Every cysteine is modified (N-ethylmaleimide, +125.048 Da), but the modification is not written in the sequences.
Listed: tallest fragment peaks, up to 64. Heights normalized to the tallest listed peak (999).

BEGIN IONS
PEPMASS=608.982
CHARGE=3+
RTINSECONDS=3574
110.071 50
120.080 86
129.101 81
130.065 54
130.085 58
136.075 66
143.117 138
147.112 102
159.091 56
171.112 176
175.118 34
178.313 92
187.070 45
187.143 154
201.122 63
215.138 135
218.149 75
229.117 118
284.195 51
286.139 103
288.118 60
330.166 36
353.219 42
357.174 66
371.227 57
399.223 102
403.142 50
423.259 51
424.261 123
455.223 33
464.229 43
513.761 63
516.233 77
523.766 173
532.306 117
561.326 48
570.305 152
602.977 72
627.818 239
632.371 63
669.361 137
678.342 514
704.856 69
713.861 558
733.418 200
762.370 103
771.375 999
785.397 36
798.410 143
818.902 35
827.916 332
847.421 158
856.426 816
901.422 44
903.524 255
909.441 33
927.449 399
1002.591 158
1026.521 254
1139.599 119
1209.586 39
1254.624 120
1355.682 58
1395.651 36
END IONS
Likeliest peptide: LGLDATDLVEEHGGTVAK [firm, 99%]
PTMs: none | Calculated mass: 1823.9265 Da | Intensity explained: 78% | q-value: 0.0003
Interpreted peaks:
m/z 110.071: immonium H
m/z 129.101: y1-H2O
m/z 130.085: y1-NH3
m/z 143.117: a2
m/z 147.112: y1
m/z 171.112: b2
m/z 187.070: int. DA
m/z 201.122: y2-NH3
m/z 218.149: y2
m/z 229.117: int. LD
m/z 284.195: b3
m/z 286.139: int. GLD
m/z 288.118: int. DAT
m/z 330.166: int. TDL
m/z 357.174: int. GLDA
m/z 371.227: a4
m/z 399.223: b4
m/z 403.142: int. DATD
m/z 455.223: y9-H2O++
m/z 464.229: y9++
m/z 513.761: y10++
m/z 532.306: y6
m/z 570.305: y11++
m/z 602.977: precursor-H2O+++
m/z 627.818: y12++
m/z 669.361: y7
m/z 678.342: y13++
m/z 704.856: y14-H2O++
m/z 713.861: y14++
m/z 762.370: y15-H2O++
m/z 771.375: y15++
m/z 798.410: y8
m/z 818.902: y16-H2O++
m/z 827.916: y16++
m/z 847.421: y17-H2O++
m/z 856.426: y17++
m/z 909.441: y9-H2O
m/z 927.449: y9
m/z 1026.521: y10
m/z 1139.599: y11
m/z 1254.624: y12
m/z 1355.682: y13

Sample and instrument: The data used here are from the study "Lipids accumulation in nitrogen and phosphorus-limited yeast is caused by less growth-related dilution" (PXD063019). Species listed for the study: Yarrowia lipolytica and Rhodotorula toruloides. The sample: strain: IFO0880; material: cells; method: label-free data-dependent acquisition, Orbitrap Fusion Lumos. The proteins were cleaved with trypsin. Precursors were fragmented using HCD.